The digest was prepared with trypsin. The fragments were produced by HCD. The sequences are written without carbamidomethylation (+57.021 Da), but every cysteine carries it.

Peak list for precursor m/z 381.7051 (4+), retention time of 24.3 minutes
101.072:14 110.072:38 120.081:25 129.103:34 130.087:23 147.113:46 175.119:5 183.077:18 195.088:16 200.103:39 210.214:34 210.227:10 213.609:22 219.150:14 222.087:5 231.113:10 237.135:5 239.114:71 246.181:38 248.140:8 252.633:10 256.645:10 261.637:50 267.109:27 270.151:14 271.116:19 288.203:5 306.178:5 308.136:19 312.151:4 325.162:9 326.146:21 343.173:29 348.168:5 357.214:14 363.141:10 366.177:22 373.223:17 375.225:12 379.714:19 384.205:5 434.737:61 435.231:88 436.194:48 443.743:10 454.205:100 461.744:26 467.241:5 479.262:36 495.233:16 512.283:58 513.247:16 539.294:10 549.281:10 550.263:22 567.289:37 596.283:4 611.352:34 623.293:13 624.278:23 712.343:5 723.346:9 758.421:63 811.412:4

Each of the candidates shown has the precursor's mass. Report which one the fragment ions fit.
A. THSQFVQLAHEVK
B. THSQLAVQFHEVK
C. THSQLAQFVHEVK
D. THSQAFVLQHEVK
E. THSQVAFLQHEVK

C fits best. Looking at matched b and y ions, we get 8 for A, 11 for B, 15 for C, 8 for D and 8 for E.

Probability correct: 0.99
Explained peaks:
* 101.072 = immonium Q
* 110.072 = immonium H
* 120.081 = immonium F
* 129.103 = y1-H2O+
* 130.087 = y1-NH3+
* 147.113 = y1+
* 200.103 = internal-AQ
* 237.135 = internal-VH
* 239.114 = b2+
* 246.181 = y2+
* 256.645 = y4++
* 267.109 = internal-HE
* 306.178 = y5++
* 308.136 = b3-H2O+
* 326.146 = b3+
* 348.168 = internal-VHE-H2O
* 357.214 = y3-H2O+
* 366.177 = internal-VHE
* 375.225 = y3+
* 379.714 = y6++
* 384.205 = internal-FVH
* 434.737 = y7-H2O++
* 435.231 = y7-NH3++
* 436.194 = b4-H2O+
* 443.743 = y7++
* 454.205 = b4+
* 479.262 = y8++
* 512.283 = y4+
* 513.247 = internal-FVHE
* 539.294 = a5+
* 549.281 = b5-H2O+
* 550.263 = b5-NH3+
* 567.289 = b5+
* 611.352 = y5+
* 758.421 = y6+